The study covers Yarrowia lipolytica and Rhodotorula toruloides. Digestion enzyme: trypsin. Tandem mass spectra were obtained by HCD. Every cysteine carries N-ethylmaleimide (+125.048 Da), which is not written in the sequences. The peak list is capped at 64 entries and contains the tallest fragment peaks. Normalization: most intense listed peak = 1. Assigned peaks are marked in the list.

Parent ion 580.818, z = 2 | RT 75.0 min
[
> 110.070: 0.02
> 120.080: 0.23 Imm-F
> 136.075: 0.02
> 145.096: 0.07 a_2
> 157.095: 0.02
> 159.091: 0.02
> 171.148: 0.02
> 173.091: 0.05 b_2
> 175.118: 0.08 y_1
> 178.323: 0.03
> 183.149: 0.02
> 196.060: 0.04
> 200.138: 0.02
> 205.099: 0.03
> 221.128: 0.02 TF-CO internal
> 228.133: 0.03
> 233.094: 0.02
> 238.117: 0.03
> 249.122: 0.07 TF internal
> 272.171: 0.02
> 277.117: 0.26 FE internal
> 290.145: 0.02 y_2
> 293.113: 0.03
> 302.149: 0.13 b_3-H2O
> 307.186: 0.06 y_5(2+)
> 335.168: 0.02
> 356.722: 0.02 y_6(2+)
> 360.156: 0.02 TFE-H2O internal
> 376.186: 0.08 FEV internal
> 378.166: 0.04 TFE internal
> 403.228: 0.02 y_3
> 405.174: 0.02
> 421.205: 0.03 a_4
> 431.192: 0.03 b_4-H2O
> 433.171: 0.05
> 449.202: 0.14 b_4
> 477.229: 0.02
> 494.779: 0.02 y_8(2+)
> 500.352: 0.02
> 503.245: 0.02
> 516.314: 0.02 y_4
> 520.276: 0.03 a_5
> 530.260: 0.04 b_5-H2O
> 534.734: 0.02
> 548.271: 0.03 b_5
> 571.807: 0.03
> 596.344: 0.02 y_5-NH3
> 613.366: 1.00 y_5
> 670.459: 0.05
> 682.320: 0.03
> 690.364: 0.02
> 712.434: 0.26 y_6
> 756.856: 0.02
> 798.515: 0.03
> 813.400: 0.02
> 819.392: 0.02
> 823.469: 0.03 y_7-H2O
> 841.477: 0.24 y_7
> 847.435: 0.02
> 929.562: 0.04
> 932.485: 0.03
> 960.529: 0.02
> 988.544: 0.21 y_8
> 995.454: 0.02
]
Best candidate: ATFEVPLLDR, probability 99%
Chemical formula: C53H85N13O16
Residues whose order the peaks leave open: A1-T2
Apparently also in the isolation window: TMMQGLVLLR [z=2] - 233.094 (b_2) | 500.352 (y_4) | 670.459 (y_6) | 798.515 (y_7) | 929.562 (y_8)